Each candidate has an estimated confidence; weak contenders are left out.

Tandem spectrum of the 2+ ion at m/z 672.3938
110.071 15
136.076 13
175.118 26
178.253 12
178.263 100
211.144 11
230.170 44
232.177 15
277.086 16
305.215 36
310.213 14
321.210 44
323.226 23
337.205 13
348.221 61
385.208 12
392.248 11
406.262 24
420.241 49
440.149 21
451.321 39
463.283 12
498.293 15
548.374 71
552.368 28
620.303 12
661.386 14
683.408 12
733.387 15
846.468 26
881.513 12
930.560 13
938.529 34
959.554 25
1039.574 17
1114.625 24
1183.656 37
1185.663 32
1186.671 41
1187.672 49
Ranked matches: {"[+304.2071]-TGPTMTK[+304.2071]": 0.90}
Modifications: a TMTpro tag on the N-terminus and a TMTpro tag on K7
Chemical formula: C46[13C]14H104N10[15N]4O17S
Calculated mass: 1342.7776 Da
Precursor error: -3.4 ppm
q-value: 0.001
Protein: Translation initiation factor IF-3, mitochondrial (Mtif3, Q9CZD5)
Position in protein: 150-156
Order not fixed by the main ion series: P3-T4
Explained peaks: 451.321 [y1 +K[+304.2071]], 552.368 [y2 +T], 683.408 [y3 +M], 881.513 [y5 +PT], 938.529 [y6 +G], 406.262 [b1 +[+304.2071]-T], 463.283 [b2 +G], 661.386 [b4 +PT], 305.215 [cleaved tag]

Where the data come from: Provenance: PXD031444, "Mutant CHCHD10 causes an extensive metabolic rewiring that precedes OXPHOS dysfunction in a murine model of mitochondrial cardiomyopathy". This sample is of Mus musculus origin. Experimental condition: material: heart. Protease used: trypsin. The mass spectrometer used was Orbitrap Fusion Lumos, with HCD as the fragmentation method.